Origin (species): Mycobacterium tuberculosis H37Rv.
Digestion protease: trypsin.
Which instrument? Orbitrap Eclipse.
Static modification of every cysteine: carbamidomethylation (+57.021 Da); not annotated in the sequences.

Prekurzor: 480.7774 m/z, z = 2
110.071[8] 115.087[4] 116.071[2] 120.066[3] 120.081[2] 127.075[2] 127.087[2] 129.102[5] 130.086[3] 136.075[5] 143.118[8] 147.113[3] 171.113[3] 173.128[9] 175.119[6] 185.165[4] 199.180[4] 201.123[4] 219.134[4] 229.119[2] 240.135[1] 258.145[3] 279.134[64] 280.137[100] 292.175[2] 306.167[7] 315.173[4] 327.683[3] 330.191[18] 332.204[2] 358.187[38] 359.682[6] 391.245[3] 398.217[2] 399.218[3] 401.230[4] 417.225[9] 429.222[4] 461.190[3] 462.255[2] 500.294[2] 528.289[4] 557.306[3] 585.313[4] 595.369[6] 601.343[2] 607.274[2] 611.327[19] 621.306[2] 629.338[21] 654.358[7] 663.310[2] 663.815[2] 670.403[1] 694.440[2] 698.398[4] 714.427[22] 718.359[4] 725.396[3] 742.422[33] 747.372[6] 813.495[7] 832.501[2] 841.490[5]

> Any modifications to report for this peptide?
Negative.

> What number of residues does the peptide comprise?
9 residues.

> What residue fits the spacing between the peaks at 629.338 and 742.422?
Gap of 113.084 observed, consistent with residue mass 113.084 for leucine or isoleucine (L/I).

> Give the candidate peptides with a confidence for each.
RANSVTLVT - 0.99

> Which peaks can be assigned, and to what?
y1 (120.066), y2 (219.134), b4 (429.222), b5 (528.289), b6 (629.338), b6^2 (315.173), b7 (742.422), b8 (841.490), y2-H2O (201.123), b6-H2O (611.327), b6-H2O^2 (306.167), b7-NH3 (725.396), a4 (401.230), a5 (500.294), a6 (601.343), a7 (714.427), a8 (813.495)

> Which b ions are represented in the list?
b4, b5, b6, b7 and b8.

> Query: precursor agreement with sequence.
The calculated value is m/z 480.7773, and the resulting error is +0.3 ppm.

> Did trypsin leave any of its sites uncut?
Total missed: 1 (after R1).